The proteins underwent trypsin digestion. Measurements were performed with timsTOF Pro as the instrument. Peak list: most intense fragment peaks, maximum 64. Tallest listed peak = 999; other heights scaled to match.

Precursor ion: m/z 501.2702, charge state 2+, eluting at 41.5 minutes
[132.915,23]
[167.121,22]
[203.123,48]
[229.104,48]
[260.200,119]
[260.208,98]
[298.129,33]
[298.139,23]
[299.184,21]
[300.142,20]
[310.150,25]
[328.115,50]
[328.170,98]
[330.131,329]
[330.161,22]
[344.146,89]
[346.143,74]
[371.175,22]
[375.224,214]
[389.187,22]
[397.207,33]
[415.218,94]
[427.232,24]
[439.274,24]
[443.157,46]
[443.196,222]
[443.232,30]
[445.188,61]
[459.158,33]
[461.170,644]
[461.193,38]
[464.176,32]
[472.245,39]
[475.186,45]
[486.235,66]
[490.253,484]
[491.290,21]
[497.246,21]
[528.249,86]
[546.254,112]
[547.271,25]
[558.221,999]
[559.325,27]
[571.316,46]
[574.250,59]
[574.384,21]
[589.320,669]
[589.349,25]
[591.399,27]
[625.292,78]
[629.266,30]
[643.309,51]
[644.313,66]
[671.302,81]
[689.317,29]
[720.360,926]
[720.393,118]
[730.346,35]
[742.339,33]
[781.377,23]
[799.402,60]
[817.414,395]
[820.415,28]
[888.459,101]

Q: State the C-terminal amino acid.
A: Lysine, i.e. K.

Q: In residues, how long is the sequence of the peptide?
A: Residues: 9.

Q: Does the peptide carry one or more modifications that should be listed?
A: No modifications to list.

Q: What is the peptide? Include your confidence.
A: IAPMVDDIK (very high, 99%)

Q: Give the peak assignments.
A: [(260.20, "y2"), (375.22, "y3"), (490.25, "y4"), (589.32, "y5"), (720.36, "y6"), (817.41, "y7"), (888.46, "y8"), (742.34, "b7"), (472.25, "y4-H2O"), (571.32, "y5-H2O"), (799.40, "y7-H2O"), (328.17, "int PMV"), (330.13, "int VDD"), (344.15, "int DDI"), (346.14, "int MVD"), (443.20, "int PMVD"), (461.17, "int MVDD"), (558.22, "int PMVDD")]